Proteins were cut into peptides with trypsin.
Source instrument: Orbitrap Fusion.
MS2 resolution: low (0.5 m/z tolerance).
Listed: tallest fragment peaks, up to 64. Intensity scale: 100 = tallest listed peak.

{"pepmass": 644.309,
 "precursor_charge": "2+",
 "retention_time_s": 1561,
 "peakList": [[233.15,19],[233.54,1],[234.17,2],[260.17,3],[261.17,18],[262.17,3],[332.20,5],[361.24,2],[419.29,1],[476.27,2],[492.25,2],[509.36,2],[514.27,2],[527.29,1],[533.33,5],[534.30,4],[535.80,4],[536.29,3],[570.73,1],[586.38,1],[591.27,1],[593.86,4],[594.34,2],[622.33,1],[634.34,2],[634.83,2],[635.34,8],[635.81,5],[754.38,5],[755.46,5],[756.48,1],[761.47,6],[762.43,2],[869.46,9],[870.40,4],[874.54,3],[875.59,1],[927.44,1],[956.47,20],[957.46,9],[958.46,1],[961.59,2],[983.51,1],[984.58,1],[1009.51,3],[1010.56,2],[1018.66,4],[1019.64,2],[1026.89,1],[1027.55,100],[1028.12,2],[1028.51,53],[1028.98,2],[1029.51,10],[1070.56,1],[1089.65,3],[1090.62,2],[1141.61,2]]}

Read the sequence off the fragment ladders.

Precursor (2+) at m/z 644.309: neutral mass 1286.603 Da.

For the y series, read from the C-terminus and start from water plus a proton (19.018):
y2 260.17: +241.15 = possibly K/Q + L/I (order not shown)
y3 361.24: +101.07 = T
y4 476.27: +115.03 = D
y6 754.38: +278.11 = possibly D + Y, or F + M, or M + M(+15.99) (order not shown)
y7 869.46: +115.08 = D
y8 956.47: +87.01 = S
y9 1027.55: +71.08 = A
From the final y ion to the full peptide (MH+): 260.06 = possibly E + M, or F + L/I, or L/I + M(+15.99), or P + Y (order not shown)

Beginning at a proton (1.007), read the b ions from the N-terminus:
b2 261.17: +260.16 = possibly E + M, or F + L/I, or L/I + M(+15.99), or P + Y (order not shown)
b3 332.20: +71.03 = A
b5 534.30: +202.10 = possibly A + M, or C + V, or D + S, or T + T (order not shown)
b(n) 927.44: +393.14 = an unread stretch
b(n) 1141.61: +214.17 = possibly D + V, or L/I + T (order not shown)
From the last b ion to the whole peptide (MH+ - H2O): 127.99 = K/Q

From b 1141.61, y 260.17 and the neutral mass: 113.16 = L/I

Result: {260.16}ASD{278.11}DTL(K/Q), incomplete where a mass is shown. Leu and Ile weigh the same, so both are written L.

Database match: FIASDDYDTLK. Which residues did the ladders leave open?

The gap of 260.16 is FI, calculated 260.152.
The gap of 278.11 is DY, calculated 278.090.
Calculated mass 1286.603 Da; observed 1286.603 Da.

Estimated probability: 99%
Ion assignments: 233.15 a2 | 260.17 y2 | 261.17 b2 | 332.20 b3 | 361.24 y3 | 476.27 y4 | 514.27 y9++ | 534.30 b5 | 635.34 parent-H2O++ | 754.38 y6 | 869.46 y7 | 870.40 y7 M+1 | 927.44 b8 | 956.47 y8 | 957.46 y8 M+1 | 1009.51 y9-H2O | 1027.55 y9 | 1141.61 b10